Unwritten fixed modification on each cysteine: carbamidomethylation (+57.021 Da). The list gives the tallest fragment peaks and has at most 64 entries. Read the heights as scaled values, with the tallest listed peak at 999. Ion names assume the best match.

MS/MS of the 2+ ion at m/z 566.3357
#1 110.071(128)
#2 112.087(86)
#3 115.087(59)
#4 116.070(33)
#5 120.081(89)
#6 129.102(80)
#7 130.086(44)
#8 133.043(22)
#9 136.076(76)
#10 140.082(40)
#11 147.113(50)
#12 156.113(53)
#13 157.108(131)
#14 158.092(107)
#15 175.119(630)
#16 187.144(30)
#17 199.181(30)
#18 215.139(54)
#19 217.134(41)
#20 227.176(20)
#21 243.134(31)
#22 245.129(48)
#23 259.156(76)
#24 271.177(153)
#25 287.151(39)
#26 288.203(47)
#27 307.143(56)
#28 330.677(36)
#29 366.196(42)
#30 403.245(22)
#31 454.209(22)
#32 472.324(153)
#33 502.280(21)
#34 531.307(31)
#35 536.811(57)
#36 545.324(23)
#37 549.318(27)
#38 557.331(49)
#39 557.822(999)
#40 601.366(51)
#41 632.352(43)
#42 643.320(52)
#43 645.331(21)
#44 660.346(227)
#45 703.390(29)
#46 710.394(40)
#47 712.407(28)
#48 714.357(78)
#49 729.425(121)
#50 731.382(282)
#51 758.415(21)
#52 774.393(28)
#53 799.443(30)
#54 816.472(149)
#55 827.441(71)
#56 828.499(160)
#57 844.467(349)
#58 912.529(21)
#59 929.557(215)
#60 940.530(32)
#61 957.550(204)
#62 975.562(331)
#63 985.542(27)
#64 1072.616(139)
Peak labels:
- 112.087: imm(R-NH3)
- 120.081: imm(F)
- 157.108: y1-H2O+
- 158.092: y1-NH3+
- 175.119: y1+
- 199.181: internal-IL-CO
- 227.176: internal-IL
- 271.177: y2-NH3+
- 287.151: b2-NH3+
- 288.203: y2+
- 330.677: b5++
- 366.196: b6++
- 403.245: b3+
- 472.324: y4+
- 531.307: b4+
- 557.331: prec-H2O++
- 557.822: prec-NH3++
- 601.366: y5+
- 632.352: a5+
- 643.320: b5-NH3+
- 660.346: b5+
- 703.390: a6+
- 714.357: b6-NH3+
- 729.425: y6+
- 731.382: b6+
- 816.472: a7+
- 827.441: b7-NH3+
- 828.499: y7+
- 844.467: b7+
- 929.557: a8+
- 940.530: b8-NH3+
- 957.550: b8+
- 975.562: y8+
Top hit: RFVQEAILR - very strong, 99%
Theoretical neutral mass: 1130.6560 Da
Explained intensity: 78%
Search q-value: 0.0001
Protein match: RNA methyltransferase (GQ588_01885, A0A857DGY5)
Taxon: Dehalobacter restrictus
Precursor neutral mass: 1130.657 Da
Residues the ladder does not order: none

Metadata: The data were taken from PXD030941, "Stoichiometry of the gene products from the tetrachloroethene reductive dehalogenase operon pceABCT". Sample organism: Dehalobacter restrictus. Proteolysis: trypsin. The peptide ions were fragmented by HCD; the mass spectrometer was Orbitrap Exploris 480.